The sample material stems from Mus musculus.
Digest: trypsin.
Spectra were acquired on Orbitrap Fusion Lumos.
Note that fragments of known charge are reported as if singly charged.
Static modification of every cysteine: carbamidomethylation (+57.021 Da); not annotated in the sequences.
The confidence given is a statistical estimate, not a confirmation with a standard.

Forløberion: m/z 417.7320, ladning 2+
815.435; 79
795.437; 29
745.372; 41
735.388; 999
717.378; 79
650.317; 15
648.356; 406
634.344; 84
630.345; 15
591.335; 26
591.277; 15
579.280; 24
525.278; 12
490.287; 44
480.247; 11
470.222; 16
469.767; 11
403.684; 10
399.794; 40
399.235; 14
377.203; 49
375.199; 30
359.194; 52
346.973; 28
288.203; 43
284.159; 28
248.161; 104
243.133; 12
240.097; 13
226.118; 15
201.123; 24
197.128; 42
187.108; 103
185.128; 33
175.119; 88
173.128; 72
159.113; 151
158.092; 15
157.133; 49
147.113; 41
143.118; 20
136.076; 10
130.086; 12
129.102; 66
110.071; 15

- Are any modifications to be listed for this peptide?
  No.

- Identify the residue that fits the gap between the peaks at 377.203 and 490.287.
  The difference is 113.084, which corresponds to leucine or isoleucine (L/I), residue mass 113.084.

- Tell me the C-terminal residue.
  Lysine, written K.

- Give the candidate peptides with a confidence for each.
  VSGTLETK
Certainty: almost certain, 99%
Other possibilities: n/a

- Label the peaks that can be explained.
  m/z 129.102: y1-H2O
m/z 130.086: y1-NH3
m/z 147.113: y1
m/z 159.113: a2
m/z 187.108: b2
m/z 226.118: b3-H2O
m/z 243.133: int(LE)
m/z 248.161: y2
m/z 359.194: y3-H2O
m/z 377.203: y3
m/z 490.287: y4
m/z 591.335: y5
m/z 630.345: y6-H2O
m/z 648.356: y6
m/z 717.378: y7-H2O
m/z 735.388: y7

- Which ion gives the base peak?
  m/z 735.388 is labelled y7, which refers to the last 7 residues (SGTLETK), charge 1+.